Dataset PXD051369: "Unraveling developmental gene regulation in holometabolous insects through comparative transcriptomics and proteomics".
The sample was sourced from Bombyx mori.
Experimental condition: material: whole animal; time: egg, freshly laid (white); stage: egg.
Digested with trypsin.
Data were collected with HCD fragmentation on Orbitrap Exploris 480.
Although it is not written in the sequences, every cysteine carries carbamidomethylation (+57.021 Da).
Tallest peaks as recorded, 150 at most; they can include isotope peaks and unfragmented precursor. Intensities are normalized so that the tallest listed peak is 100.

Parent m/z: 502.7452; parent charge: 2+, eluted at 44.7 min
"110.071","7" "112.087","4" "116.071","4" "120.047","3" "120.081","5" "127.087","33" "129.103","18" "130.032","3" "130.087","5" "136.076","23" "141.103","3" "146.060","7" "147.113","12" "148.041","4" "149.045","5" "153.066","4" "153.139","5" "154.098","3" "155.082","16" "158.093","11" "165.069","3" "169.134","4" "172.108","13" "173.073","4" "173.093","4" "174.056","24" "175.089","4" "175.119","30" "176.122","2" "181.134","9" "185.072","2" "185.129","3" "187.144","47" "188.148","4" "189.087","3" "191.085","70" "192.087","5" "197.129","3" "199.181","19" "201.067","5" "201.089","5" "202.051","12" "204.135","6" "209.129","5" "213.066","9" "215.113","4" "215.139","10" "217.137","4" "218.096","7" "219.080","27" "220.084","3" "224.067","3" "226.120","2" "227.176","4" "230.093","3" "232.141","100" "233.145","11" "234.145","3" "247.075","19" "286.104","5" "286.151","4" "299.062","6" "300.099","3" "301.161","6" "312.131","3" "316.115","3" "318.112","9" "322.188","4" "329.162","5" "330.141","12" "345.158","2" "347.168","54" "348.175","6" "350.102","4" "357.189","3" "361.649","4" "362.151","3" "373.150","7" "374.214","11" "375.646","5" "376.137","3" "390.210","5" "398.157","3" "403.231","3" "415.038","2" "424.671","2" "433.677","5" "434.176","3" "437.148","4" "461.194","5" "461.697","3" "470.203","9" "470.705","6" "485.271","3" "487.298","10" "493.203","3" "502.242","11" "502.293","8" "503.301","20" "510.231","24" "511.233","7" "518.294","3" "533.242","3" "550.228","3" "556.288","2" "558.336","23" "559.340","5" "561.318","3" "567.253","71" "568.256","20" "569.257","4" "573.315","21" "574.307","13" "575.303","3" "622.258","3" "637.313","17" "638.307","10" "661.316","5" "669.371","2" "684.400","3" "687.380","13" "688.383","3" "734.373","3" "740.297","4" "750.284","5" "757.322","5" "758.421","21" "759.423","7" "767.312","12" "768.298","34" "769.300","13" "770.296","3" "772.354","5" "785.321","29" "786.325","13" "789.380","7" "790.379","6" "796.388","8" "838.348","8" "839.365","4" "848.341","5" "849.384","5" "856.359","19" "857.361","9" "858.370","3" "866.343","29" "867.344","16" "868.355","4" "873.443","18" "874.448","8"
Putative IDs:
  MDAEAIAQR (confidence 99%)
Formula: C40H69N13O15S
Theoretical neutral mass: 1003.4757 Da
Precursor error: +0.2 ppm
Neutral mass: 1003.476 Da
Residues whose order the peaks leave open: A7-Q8
Fragment matches: 175.119 y1+, 374.214 y3+, 487.298 y4+, 558.336 y5+, 687.380 y6+, 758.421 y7+, 873.443 y8+, 247.075 b2+, 318.112 b3+, 158.093 y1-NH3+, 286.151 y2-NH3+, 357.189 y3-NH3+, 669.371 y6-H2O+, 300.099 b3-H2O+, 219.080 a2+, 112.087 R-NH3 immonium, 176.122 y1+ 13C, 220.084 a2+ 13C, 559.340 y5+ 13C, 688.383 y6+ 13C, 759.423 y7+ 13C, 874.448 y8+ 13C